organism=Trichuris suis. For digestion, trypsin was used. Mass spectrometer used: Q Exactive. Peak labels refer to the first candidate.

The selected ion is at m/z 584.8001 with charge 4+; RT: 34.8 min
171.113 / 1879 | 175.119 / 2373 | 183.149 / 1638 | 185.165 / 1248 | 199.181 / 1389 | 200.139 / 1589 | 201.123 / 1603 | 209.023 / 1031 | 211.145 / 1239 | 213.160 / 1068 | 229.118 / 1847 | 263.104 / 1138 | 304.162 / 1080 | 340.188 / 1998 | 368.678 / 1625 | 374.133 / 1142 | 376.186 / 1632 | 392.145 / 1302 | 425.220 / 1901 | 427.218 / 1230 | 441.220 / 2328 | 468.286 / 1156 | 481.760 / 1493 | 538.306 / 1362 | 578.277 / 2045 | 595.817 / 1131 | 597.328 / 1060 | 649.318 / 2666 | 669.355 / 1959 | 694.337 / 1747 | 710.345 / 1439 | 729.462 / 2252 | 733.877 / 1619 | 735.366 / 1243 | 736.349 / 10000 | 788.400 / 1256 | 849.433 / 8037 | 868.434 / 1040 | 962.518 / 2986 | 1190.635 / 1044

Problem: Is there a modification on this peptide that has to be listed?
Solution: No reportable modification.

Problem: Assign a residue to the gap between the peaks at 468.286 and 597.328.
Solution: Gap: 129.042 | Match: glutamate (E) | Residue mass: 129.043

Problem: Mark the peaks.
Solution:
| m/z | ion |
|---|---|
| 175.12 | y1 +R |
| 304.16 | y2 +E |
| 441.22 | y3 +H |
| 578.28 | y4 +H |
| 649.32 | y5 +A |
| 736.35 | y6 +S |
| 368.68 | y6(2+) |
| 849.43 | y7 +I |
| 425.22 | y7(2+) |
| 962.52 | y8 +L |
| 481.76 | y8(2+) |
| 538.31 | y9(2+) +L |
| 1190.64 | y10 +D |
| 595.82 | y10(2+) |
| 669.36 | y11(2+) +F |
| 733.88 | y12(2+) +E |
| 171.11 | b2 +VA |
| 468.29 | b5 +SPL |
| 597.33 | b6 +E |
| 183.15 | internal PL-CO |
| 201.12 | internal IS |
| 211.15 | internal PL |
| 229.12 | internal VE |
| 263.10 | internal FD |
| 340.19 | internal PLE |
| 374.13 | internal EFD-H2O |
| 376.19 | internal VEF |
| 392.15 | internal EFD |
| 427.22 | internal SPLE |

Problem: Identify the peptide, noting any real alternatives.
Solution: VASPLESSVEFDLLISAHHER
Estimated confidence: 99%